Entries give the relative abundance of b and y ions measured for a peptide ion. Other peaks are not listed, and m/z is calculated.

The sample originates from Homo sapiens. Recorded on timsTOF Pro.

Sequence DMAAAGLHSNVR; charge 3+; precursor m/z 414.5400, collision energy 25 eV
[388.230,640] [y(3)]
[427.236,553] [y(8)++]
[462.754,1000] [y(9)++]
[475.262,579] [y(4)]
[498.273,167] [y(10)++]
[612.321,754] [y(5)]
[725.405,763] [y(6)]
[782.427,588] [y(7)]

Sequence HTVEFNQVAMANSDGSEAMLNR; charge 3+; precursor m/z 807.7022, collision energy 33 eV
[289.162,409] [y(2)]
[307.650,405] [b(5)++]
[338.182,262] [b(3)]
[364.672,533] [b(6)++]
[402.246,343] [y(3)]
[428.701,995] [b(7)++]
[467.225,291] [b(4)]
[478.235,971] [b(8)++]
[513.754,781] [b(9)++]
[533.286,519] [y(4)]
[540.243,357] [y(10)++]
[579.274,514] [b(10)++]
[597.264,448] [y(11)++]
[604.324,1000] [y(5)]
[614.293,162] [b(5)]
[614.793,719] [b(11)++]
[698.303,319] [y(13)++]
[715.330,810] [b(13)++]
[728.336,919] [b(6)]
[733.366,281] [y(6)]
[733.822,433] [y(14)++]
[772.844,481] [b(14)++]
[801.354,395] [b(15)++]
[820.398,348] [y(7)]
[856.395,519] [b(7)]
[877.420,448] [y(8)]
[909.392,248] [b(17)++]
[944.910,200] [b(18)++]
[955.463,367] [b(8)]
[992.447,471] [y(9)]
[1026.500,543] [b(9)]
[1079.479,286] [y(10)]
[1157.541,286] [b(10)]
[1193.521,381] [y(11)]
[1228.578,171] [b(11)]
[1264.559,248] [y(12)]
[1395.599,114] [y(13)]
[1466.636,171] [y(14)]

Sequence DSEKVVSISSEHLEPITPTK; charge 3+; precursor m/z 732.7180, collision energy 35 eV
[248.160,233] [y(2)]
[345.213,560] [y(3)]
[460.204,326] [b(4)]
[518.295,471] [y(9)++]
[559.272,337] [b(5)]
[582.817,342] [y(10)++]
[649.815,399] [b(12)++]
[656.398,1000] [y(6)]
[658.341,52] [b(6)]
[726.391,502] [y(13)++]
[769.907,497] [y(14)++]
[785.440,456] [y(7)]
[819.441,451] [y(15)++]
[868.975,420] [y(16)++]
[898.524,528] [y(8)]
[1251.658,425] [y(11)]

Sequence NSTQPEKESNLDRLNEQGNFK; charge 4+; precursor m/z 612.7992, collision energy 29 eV
[294.181,540] [y(2)]
[303.130,807] [b(3)]
[431.188,489] [b(4)]
[553.291,307] [y(9)++]
[593.304,489] [y(5)]
[610.805,210] [y(10)++]
[657.284,580] [b(6)]
[667.347,233] [y(11)++]
[722.347,597] [y(6)]
[724.368,489] [y(12)++]
[750.358,449] [b(13)++]
[767.884,960] [y(13)++]
[832.405,1000] [y(14)++]
[863.921,1000] [b(15)++]
[896.453,500] [y(15)++]
[949.474,278] [y(8)]
[960.974,324] [y(16)++]
[992.472,642] [b(17)++]
[1009.500,295] [y(17)++]
[1105.575,352] [y(9)]
[1115.496,131] [b(10)]

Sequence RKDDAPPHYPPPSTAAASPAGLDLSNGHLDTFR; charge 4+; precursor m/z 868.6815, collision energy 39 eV
[423.235,493] [y(3)]
[459.233,757] [b(8)++]
[480.238,522] [y(8)++]
[515.257,404] [b(4)]
[523.754,618] [y(9)++]
[540.765,809] [b(9)++]
[586.294,507] [b(5)]
[589.291,691] [b(10)++]
[637.810,640] [y(11)++]
[651.346,434] [y(5)]
[683.347,140] [b(6)]
[686.344,478] [b(12)++]
[780.384,331] [b(14)++]
[845.426,456] [y(7)]
[850.424,566] [y(16)++]
[886.939,1000] [b(17)++]
[917.459,441] [b(8)]
[930.455,169] [b(18)++]
[956.979,581] [y(19)++]
[959.469,302] [y(8)]
[1046.501,294] [y(9)]
[1080.522,382] [b(9)]
[1099.545,419] [y(22)++]
[1148.072,353] [y(23)++]
[1159.585,404] [y(10)]

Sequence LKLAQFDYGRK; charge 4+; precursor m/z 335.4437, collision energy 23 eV
[262.153,893] [y(4)++]
[360.235,331] [y(3)]
[426.307,810] [b(4)]
[523.299,1000] [y(4)]
[613.338,628] [y(10)++]
[638.326,893] [y(5)]
[785.394,504] [y(6)]

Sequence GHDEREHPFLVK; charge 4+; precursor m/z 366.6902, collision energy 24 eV
[246.181,1000] [y(2)]
[310.115,827] [b(3)]
[359.265,606] [y(3)]
[431.184,620] [b(7)++]
[435.248,387] [y(7)++]
[439.157,453] [b(4)]
[479.710,720] [b(8)++]
[506.334,653] [y(4)]
[513.298,300] [y(8)++]
[553.244,307] [b(9)++]
[595.258,67] [b(5)]
[603.386,253] [y(5)]
[724.301,253] [b(6)]
[861.360,467] [b(7)]

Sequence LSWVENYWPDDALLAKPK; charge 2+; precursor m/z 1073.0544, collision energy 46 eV
[372.261,296] [y(3)]
[387.203,531] [b(3)]
[443.298,1000] [y(4)]
[486.271,418] [b(4)]
[556.382,377] [y(5)]
[615.314,475] [b(5)]
[669.466,428] [y(6)]
[729.357,158] [b(6)]
[740.503,326] [y(7)]
[892.420,326] [b(7)]
[970.557,357] [y(9)]
[1067.609,357] [y(10)]
[1078.499,184] [b(8)]
[1253.689,245] [y(11)]
[1530.795,204] [y(13)]

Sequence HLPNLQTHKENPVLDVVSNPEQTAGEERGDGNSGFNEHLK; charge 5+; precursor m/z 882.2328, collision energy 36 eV
[251.150,977] [b(2)]
[397.256,326] [y(3)]
[462.246,302] [b(4)]
[599.820,504] [b(10)++]
[804.436,395] [b(7)]
[811.444,504] [b(14)++]
[868.958,814] [b(15)++]
[873.396,496] [y(16)++]
[908.914,690] [y(17)++]
[918.492,1000] [b(16)++]
[959.438,690] [y(18)++]
[968.026,830] [b(17)++]
[1023.467,542] [y(19)++]
[1069.590,411] [b(9)]
[1102.528,550] [y(10)]
[1136.515,744] [y(21)++]
[1286.587,473] [y(24)++]